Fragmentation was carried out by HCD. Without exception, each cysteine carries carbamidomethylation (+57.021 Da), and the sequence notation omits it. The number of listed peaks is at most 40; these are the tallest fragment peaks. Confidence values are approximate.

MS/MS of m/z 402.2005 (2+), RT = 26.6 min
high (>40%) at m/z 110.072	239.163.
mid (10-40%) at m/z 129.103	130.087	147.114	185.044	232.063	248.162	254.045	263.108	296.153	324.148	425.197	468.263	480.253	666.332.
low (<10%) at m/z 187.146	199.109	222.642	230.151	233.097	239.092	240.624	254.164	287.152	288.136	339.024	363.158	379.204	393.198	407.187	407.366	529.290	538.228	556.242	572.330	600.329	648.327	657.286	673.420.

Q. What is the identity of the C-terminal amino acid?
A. Lysine, i.e. K.

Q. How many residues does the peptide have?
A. Length: 6 residues.

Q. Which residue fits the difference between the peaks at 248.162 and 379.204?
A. Peak-to-peak difference 131.042; matches methionine (M), residue mass 131.040.

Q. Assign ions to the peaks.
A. {"imm(H)": 110.072, "y1-18": 129.103, "y1-17": 130.087, "y1": 147.114, "y2-18": 230.151, "internal TM": 233.097, "y2": 248.162, "internal WT": 288.136, "a2": 296.153, "b2": 324.148, "y3": 379.204, "prec-18^2+": 393.198, "b3-18": 407.187, "b3": 425.197, "y4": 480.253, "b4-18": 538.228, "b4": 556.242, "y5-18": 648.327, "b5": 657.286, "y5": 666.332}

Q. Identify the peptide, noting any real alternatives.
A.
1. HWTMTK (prob. 0.99)

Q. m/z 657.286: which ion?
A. m/z 657.286 represents b5, namely the first 5 residues (HWTMT), charge 1+.

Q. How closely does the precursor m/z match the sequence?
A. Calculation gives m/z 402.1971, hence an error of +8.5 ppm.

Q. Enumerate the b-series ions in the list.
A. b2, b3, b4 and b5.